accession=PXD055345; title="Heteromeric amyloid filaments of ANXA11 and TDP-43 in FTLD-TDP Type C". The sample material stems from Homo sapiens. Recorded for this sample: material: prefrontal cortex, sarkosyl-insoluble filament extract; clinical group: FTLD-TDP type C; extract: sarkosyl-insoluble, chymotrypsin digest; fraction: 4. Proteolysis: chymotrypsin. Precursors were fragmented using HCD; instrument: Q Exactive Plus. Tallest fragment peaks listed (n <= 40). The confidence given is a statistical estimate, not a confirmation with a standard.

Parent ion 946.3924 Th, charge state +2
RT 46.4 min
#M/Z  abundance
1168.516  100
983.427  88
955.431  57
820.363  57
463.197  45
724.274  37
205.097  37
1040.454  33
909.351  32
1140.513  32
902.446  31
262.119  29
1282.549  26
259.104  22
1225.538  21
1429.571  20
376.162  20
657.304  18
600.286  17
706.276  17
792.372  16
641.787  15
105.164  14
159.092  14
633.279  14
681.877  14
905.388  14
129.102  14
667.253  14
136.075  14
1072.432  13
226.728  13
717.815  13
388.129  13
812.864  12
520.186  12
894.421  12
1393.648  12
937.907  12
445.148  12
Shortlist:
1. GR[Methyl]GGGGSGGYYGQGGM[Oxidation]SGGGW (confidence 80%)
Peak assignments: immonium Y at 136.075, immonium W at 159.092, y1 at 205.097, internal GGGS at 259.104, y2 at 262.119, y4 at 376.162, y5 at 463.197, b8 at 600.286, b15-NH3 2+ at 633.279, b15 2+ at 641.787, b9 at 657.304, y7 at 667.253, y8 at 724.274, a10 at 792.372, b10 at 820.363, y10 at 909.351, b11 at 983.427, b12 at 1040.454, y11 at 1072.432, a13 at 1140.513, b13 at 1168.516, b14 at 1225.538, b15 at 1282.549, b16 at 1429.571